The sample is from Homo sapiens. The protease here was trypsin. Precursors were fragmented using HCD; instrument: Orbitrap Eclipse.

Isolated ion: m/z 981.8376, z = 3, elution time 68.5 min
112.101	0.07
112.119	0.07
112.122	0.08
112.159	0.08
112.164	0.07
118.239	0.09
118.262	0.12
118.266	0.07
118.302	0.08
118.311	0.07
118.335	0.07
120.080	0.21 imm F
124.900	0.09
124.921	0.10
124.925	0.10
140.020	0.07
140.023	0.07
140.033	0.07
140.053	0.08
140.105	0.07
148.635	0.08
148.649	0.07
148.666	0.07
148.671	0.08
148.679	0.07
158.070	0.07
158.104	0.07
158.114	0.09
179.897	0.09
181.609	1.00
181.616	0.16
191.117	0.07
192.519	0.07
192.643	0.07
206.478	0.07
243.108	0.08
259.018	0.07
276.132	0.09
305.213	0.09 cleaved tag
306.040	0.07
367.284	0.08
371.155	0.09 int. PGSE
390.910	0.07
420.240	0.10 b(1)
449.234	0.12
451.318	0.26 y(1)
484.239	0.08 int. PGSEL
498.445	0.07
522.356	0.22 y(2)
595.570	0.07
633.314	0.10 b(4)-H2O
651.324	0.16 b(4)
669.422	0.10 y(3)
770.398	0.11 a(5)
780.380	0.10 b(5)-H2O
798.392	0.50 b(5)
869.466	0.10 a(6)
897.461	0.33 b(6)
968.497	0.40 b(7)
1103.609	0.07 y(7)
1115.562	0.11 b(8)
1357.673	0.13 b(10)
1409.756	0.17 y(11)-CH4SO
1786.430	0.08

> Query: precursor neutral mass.
M = (m/z − 1.00728) × 3 = 2942.491 Da.

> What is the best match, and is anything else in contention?
(tmtpro)-DSGSFVAFQNIPGSELM(ox)SSFAK(tmtpro)
Posterior probability: 99%